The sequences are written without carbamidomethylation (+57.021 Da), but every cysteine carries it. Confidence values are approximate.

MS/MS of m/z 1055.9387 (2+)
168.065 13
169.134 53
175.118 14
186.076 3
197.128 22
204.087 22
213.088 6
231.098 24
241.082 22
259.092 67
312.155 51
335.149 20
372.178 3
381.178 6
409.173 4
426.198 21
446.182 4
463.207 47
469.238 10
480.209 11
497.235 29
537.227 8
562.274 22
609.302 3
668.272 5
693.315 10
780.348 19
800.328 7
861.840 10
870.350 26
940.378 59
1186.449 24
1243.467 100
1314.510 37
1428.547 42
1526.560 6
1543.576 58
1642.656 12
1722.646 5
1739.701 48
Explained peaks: 175.118: y1 +R, 335.149: y2 +C, 463.207: y3 +Q, 562.274: y4 +V, 693.315: y5 +M, 780.348: y6 +S, 940.378: y7 +C, 1186.449: y9 +MD, 1243.467: y10 +G, 1314.510: y11 +A, 1428.547: y12 +N, 1543.576: y13 +D, 1739.701: y15 +PV, 870.350: y15^2, 259.092: b2 +EE, 372.178: b3 +I, 446.182: y3-17, 1526.560: y13-17, 861.840: y15-17^2, 241.082: b2-18, 231.098: a2, 169.134: internal PV-28, 197.128: internal PV, 312.155: internal PVD, 426.198: internal PVDN, 497.235: internal PVDNA
Candidates, best first:
- EEIPVDNAGMDCSMVQCR, probability 0.99
Precursor mass error: +1.9 ppm; Matched intensity: 88%; Backbone bonds with an ion: 14 of 17; From protein: Alpha-2-macroglobulin (DPMN_107739, A0A9D4K7I7); Position in protein: 1608-1625; Organism: Dreissena polymorpha; Residues the ladder does not order: P4-V5, M10-D11

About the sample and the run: Sample organism: Dreissena polymorpha. Digest: trypsin. Instrument | Q Exactive HF.